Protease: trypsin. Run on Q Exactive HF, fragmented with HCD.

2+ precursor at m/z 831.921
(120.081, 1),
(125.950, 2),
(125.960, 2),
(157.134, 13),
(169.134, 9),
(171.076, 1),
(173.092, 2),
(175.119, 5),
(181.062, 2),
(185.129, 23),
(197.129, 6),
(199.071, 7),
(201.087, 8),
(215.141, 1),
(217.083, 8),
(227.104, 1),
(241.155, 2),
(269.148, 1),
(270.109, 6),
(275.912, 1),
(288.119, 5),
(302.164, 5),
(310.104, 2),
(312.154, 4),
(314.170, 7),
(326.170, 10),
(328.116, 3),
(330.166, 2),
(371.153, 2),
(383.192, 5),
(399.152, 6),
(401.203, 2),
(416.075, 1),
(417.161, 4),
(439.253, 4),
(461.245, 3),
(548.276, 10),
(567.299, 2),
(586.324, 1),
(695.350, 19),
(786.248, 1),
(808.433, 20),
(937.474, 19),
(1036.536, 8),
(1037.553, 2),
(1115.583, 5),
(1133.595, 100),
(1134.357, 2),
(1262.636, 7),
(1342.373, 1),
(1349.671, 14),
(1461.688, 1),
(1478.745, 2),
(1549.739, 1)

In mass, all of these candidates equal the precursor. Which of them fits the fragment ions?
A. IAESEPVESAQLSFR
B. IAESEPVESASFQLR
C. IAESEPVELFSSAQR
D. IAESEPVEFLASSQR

C; IAESEPVELFSSAQR.

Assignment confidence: 0.99
Annotated peaks:
  1133.595 y10
  185.129 b2
  808.433 y7
  695.350 y6
  937.474 y8
  1349.671 y12
  157.134 a2
  548.276 y5
  326.170 int(EPV)
  169.134 int(PV-CO)
  201.087 int(AE)
  217.083 int(ES)
  1036.536 y9
  199.071 int(ES-H2O)
  1262.636 y11
  314.170 b3
  197.129 int(PV)
  270.109 int(AES-H2O)
  1115.583 b10
  383.192 b4-H2O
  175.119 y1
  288.119 int(AES)
  417.161 int(AESE)
  439.253 int(PVEL)
  461.245 y4
  401.203 b4
  173.092 int(AE-CO)
  567.299 y10++
  586.324 int(PVELF)
  1549.739 y14
  1461.688 y13-NH3
  227.104 int(EP)
  120.081 imm F